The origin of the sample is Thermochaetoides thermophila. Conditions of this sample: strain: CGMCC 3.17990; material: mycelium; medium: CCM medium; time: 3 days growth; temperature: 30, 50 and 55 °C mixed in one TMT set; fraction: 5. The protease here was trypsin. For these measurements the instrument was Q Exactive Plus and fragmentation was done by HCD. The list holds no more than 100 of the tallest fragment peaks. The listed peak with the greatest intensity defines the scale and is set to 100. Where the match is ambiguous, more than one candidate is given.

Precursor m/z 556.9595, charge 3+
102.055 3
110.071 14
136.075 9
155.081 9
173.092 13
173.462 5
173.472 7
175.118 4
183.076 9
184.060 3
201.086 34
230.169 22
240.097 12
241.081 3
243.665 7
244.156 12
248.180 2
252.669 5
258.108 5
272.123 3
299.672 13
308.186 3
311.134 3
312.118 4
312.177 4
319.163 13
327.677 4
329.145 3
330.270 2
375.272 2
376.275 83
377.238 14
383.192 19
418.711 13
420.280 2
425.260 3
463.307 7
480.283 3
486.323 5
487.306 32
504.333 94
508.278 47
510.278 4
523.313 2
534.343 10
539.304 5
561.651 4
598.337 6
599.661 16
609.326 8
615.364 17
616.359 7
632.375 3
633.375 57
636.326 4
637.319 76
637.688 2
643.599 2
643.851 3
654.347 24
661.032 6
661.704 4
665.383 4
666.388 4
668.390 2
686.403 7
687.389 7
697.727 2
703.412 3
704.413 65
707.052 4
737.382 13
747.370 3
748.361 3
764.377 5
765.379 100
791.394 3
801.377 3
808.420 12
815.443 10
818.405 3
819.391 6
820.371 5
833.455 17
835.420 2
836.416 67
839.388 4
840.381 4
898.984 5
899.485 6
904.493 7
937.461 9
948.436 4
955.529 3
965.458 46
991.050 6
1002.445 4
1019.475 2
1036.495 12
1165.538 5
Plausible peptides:
#1 (+229.16)-FMEQAEAEQK(+229.16) [confident]
Mods: a TMT 6/10/11-plex tag on the N-terminus and a TMT 6/10/11-plex tag on K10
Molecular formula: C67[13C]8H119N15[15N]2O23S
Backbone bonds with an ion: 9 of 9
Species: Chaetomium thermophilum
Residues the ladder does not order: none
Interpreted peaks: 102.055 E immonium, 173.092 internal AE-CO, 183.076 internal AE-H2O, 201.086 internal AE, 230.169 intact tag, 240.097 internal EQ-H2O, 244.156 y2-NH3 2+, 252.669 y2 2+, 258.108 internal EQ, 272.123 internal AEA, 308.186 y3-H2O 2+, 311.134 internal EQA-H2O, 329.145 internal EQA, 376.275 y1, 377.238 b1, 480.283 a2, 486.323 y2-H2O, 487.306 y2-NH3, 504.333 y2, 508.278 b2, 609.326 a3, 615.364 y3-H2O, 633.375 y3, 637.319 b3, 686.403 y4-H2O, 687.389 y4-NH3, 704.413 y4, 737.382 a4, 747.370 b4-H2O, 765.379 b4, 808.420 a5, 815.443 y5-H2O, 818.405 b5-H2O, 819.391 b5-NH3, 833.455 y5, 836.416 b5, 904.493 y6, 937.461 a6, 948.436 b6-NH3, 965.458 b6, 1019.475 b7-NH3, 1036.495 b7, 1165.538 b8